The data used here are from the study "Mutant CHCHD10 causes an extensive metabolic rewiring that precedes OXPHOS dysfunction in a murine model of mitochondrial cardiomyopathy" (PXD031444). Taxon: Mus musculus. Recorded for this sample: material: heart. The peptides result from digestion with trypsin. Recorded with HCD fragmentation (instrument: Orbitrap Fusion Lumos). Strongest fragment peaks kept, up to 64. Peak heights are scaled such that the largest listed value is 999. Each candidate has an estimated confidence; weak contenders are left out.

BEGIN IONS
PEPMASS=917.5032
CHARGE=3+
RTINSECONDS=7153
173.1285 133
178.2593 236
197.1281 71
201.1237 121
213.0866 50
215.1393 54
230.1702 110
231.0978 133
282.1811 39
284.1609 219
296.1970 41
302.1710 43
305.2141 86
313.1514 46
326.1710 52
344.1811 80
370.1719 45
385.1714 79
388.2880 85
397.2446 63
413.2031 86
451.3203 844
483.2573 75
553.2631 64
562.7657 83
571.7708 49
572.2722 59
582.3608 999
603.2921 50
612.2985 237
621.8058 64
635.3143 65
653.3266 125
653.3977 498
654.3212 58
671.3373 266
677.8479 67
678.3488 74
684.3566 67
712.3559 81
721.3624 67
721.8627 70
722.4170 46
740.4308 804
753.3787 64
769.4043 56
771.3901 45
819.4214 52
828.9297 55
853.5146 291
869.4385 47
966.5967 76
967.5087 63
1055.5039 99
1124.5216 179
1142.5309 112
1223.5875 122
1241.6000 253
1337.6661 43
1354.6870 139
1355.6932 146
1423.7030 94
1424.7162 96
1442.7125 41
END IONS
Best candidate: LGPSQSTPTGESVISITELISAMK[TMTpro], probability 0.99
PTMs: a TMTpro tag on K24
Elemental formula: C113[13C]7H205N27[15N]2O41S
Monoisotopic mass: 2749.4744 Da
Mass error: +4.9 ppm
Share of listed intensity explained: 76%
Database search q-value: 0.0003
Protein match: Mitochondrial proton/calcium exchanger protein (Letm1, Q9Z2I0)
Taxon: Mus musculus
Measured neutral mass: 2749.488 Da
Residues whose order the peaks leave open: L1-Q5, S6-T7, P8-T9, G10-E11, S15-E18
Fragment matches:
ion	m/z
int. IS-CO	173.1285
int. IT-H2O	197.1281
int. IS	201.1237
int. TE-H2O	213.0866
int. IT	215.1393
int. TE	231.0978
int. SIT-H2O	284.1609
int. SIT	302.1710
whole tag	305.2141
int. PSQ	313.1514
int. ITE-H2O	326.1710
int. ITE	344.1811
int. GPSQ	370.1719
int. PTGE	385.1714
y1	451.3203
b5	483.2573
b6-NH3	553.2631
y2	582.3608
b7-H2O	653.3266
y3	653.3977
b7	671.3373
y4-H2O	722.4170
y4	740.4308
y5	853.5146
b9	869.4385
y6	966.5967
b11	1055.5039
b12-H2O	1124.5216
b12	1142.5309
b13-H2O	1223.5875
b13	1241.6000
b14-NH3	1337.6661
b14	1354.6870
b14 iso1	1355.6932
b15-H2O	1423.7030
b15-H2O iso1	1424.7162